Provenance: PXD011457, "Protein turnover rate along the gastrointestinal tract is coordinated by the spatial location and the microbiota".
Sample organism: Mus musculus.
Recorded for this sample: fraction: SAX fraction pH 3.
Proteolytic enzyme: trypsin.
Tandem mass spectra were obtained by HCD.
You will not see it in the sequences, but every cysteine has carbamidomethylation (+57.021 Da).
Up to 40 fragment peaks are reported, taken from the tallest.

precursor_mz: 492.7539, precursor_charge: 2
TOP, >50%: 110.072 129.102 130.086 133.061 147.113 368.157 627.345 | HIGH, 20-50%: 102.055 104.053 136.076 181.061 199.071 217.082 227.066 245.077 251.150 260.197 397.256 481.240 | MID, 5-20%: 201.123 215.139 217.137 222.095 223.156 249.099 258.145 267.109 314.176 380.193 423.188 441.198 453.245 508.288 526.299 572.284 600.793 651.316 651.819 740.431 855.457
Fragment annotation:
y1 +K	147.113
y2 +I	260.197
y3 +H	397.256
y4 +E	526.299
y5 +T	627.345
y5 2+	314.176
y6 +L	740.431
y7 +D	855.457
b2 +ED	245.077
y1-H2O	129.102
y1-NH3	130.086
y4-H2O	508.288
b2-H2O	227.066
b4-H2O	441.198
a1	102.055
a2	217.082
int. LT	215.139
int. HI-CO	223.156
int. EH-H2O	249.099
int. HI	251.150
int. EH	267.109
int. TEH	368.157
int. EHI	380.193
int. LTEH	481.240
Imm-H	110.072
Interpretation: EDLTEHIK
Match confidence: near certain, 99%
Alternatives: none
Formula: C42H69N11O16
Calculated mass: 983.4924 Da
Share of listed intensity explained: 71%
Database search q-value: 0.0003
Taxon: Mus musculus
Residues the ladder does not order: none